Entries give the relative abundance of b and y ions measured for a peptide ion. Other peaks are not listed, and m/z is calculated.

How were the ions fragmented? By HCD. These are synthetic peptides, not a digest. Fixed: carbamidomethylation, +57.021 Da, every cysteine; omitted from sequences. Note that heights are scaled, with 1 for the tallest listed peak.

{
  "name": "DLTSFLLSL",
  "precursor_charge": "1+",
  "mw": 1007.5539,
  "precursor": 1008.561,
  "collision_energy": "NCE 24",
  "ms2": [[219.13,0.02,"y(2)"],[330.17,0.03,"b(3)"],[332.22,0.02,"y(3)"],[417.20,0.03,"b(4)"],[445.30,0.06,"y(4)"],[564.27,0.28,"b(5)"],[592.37,0.05,"y(5)"],[677.35,1.00,"b(6)"],[679.40,0.04,"y(6)"],[780.45,0.03,"y(7)"],[790.43,0.73,"b(7)"],[877.47,0.32,"b(8)"]]
}

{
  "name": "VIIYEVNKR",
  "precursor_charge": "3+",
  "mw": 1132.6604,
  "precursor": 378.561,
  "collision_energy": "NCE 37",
  "ms2": [[175.12,0.58,"y(1)"],[213.16,0.10,"b(2)"],[258.67,0.02,"y(4)++"],[303.21,0.12,"y(2)"],[323.19,0.02,"y(5)++"],[404.72,0.09,"y(6)++"],[417.26,0.22,"y(3)"],[516.33,0.68,"y(4)"],[645.37,0.90,"y(5)"],[808.43,1.00,"y(6)"],[921.52,0.08,"y(7)"]]
}

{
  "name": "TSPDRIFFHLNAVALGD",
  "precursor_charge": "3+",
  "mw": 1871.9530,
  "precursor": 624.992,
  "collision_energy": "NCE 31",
  "ms2": [[134.04,0.46,"y(1)"],[189.09,0.04,"b(2)"],[191.07,0.59,"y(2)"],[286.14,0.02,"b(3)"],[304.15,0.09,"y(3)"],[375.19,0.02,"y(4)"],[551.28,0.12,"b(9)++"],[607.82,0.13,"b(10)++"],[664.84,0.47,"b(11)++"],[700.36,1.00,"b(12)++"],[736.90,0.04,"y(13)++"],[749.89,0.64,"b(13)++"],[772.42,0.01,"y(8)"],[785.41,0.94,"b(14)++"],[817.42,0.03,"b(7)"],[841.95,0.04,"b(15)++"],[842.94,0.03,"y(15)++"],[870.47,0.03,"b(16)++"],[964.49,0.05,"b(8)"],[1101.55,0.04,"b(9)"],[1214.63,0.02,"b(10)"]]
}

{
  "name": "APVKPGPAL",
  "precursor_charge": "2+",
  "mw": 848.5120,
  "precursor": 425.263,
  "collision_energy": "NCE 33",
  "ms2": [[132.10,0.12,"y(1)"],[169.10,0.22,"b(2)"],[203.14,0.02,"y(2)"],[247.16,0.02,"b(5)++"],[268.17,0.04,"b(3)"],[275.67,0.02,"b(6)++"],[300.19,0.14,"y(3)"],[324.20,0.23,"b(7)++"],[357.21,0.07,"y(4)"],[359.72,0.02,"b(8)++"],[389.74,0.84,"y(8)++"],[396.26,0.03,"b(4)"],[454.27,1.00,"y(5)"],[493.31,0.01,"b(5)"],[550.33,0.14,"b(6)"],[582.36,0.53,"y(6)"],[647.39,0.06,"b(7)"],[681.43,0.44,"y(7)"],[718.42,0.06,"b(8)"],[778.48,0.12,"y(8)"]]
}

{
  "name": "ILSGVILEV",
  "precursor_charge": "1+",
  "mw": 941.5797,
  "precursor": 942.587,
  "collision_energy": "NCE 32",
  "ms2": [[227.18,0.23,"b(2)"],[247.13,0.05,"y(2)"],[314.21,0.04,"b(3)"],[360.21,0.05,"y(3)"],[371.23,0.19,"b(4)"],[470.30,1.00,"b(5)"],[473.30,0.02,"y(4)"],[583.38,0.38,"b(6)"],[696.47,0.06,"b(7)"],[825.51,0.02,"b(8)"]]
}

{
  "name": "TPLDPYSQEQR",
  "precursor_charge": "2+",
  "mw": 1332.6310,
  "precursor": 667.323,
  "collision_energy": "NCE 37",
  "ms2": [[175.12,0.09,"y(1)"],[199.11,0.16,"b(2)"],[303.18,0.12,"y(2)"],[312.19,0.06,"b(3)"],[427.22,0.14,"b(4)"],[432.22,0.02,"y(3)"],[454.22,0.04,"y(7)++"],[560.28,0.03,"y(4)"],[616.80,0.01,"y(10)++"],[647.31,0.21,"y(5)"],[810.37,0.09,"y(6)"],[907.43,1.00,"y(7)"],[1022.45,0.16,"y(8)"],[1135.54,0.07,"y(9)"]]
}

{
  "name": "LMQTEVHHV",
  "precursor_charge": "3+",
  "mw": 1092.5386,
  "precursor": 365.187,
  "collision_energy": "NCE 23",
  "ms2": [[118.09,0.10,"y(1)"],[245.13,0.17,"b(2)"],[246.14,0.12,"y(4)++"],[255.15,0.49,"y(2)"],[361.19,0.15,"y(6)++"],[373.19,0.07,"b(3)"],[392.20,0.39,"y(3)"],[425.21,0.42,"y(7)++"],[474.24,0.07,"b(4)"],[490.73,1.00,"y(8)++"],[620.32,0.37,"y(5)"],[721.36,1.00,"y(6)"],[849.42,0.10,"y(7)"]]
}